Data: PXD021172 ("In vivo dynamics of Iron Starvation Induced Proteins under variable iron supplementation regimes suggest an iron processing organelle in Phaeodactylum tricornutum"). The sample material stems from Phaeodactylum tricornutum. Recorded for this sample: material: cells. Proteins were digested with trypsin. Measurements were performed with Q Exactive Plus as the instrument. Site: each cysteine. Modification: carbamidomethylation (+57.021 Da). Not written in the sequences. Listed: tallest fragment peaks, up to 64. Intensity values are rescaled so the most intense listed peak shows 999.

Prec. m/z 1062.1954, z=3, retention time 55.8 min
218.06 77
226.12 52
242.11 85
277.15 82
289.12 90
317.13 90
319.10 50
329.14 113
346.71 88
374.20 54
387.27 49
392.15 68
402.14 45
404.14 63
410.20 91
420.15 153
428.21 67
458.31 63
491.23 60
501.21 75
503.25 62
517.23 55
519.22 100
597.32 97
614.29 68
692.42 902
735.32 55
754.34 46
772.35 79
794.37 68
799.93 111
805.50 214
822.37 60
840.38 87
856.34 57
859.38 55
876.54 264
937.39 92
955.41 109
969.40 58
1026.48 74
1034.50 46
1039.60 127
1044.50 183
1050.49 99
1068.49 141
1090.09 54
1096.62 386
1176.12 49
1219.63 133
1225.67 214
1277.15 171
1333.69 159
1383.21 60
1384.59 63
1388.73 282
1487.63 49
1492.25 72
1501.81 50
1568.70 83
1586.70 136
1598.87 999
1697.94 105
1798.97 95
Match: TTGCVLDSGDGVSHTVPIYEGYALPHAVIR
Confidence: 99%
Chemical formula: C140H218N38O45S; Calculated monoisotopic mass: 3183.5659 Da; Intensity explained: 74%; Backbone bonds with an ion: 19 of 29; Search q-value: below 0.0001; Order taken from the database: T1-C4, G9-D10, G11-H14, P25-H26, V28-R30
Fragment annotation:
218.06: GC internal
242.11: b3-H2O
317.13: GCV internal
319.10: TGC internal
329.14: GDGV internal
346.71: y6++
374.20: PIY internal
387.27: y3
402.14: b4-H2O
420.15: b4
458.31: y4
491.23: a5
501.21: b5-H2O
503.25: PIYE internal
519.22: b5
614.29: b6-H2O
692.42: y6
735.32: b15-H2O++
799.93: y14++
805.50: y7
876.54: y8
1039.60: y9
1090.09: y20++
1096.62: y10
1176.12: y22++
1219.63: y23++
1225.67: y11
1277.15: y24++
1333.69: y25++
1383.21: y26++
1388.73: y12
1487.63: b15
1501.81: y13
1568.70: b16-H2O
1586.70: b16
1598.87: y14
1697.94: y15
1798.97: y16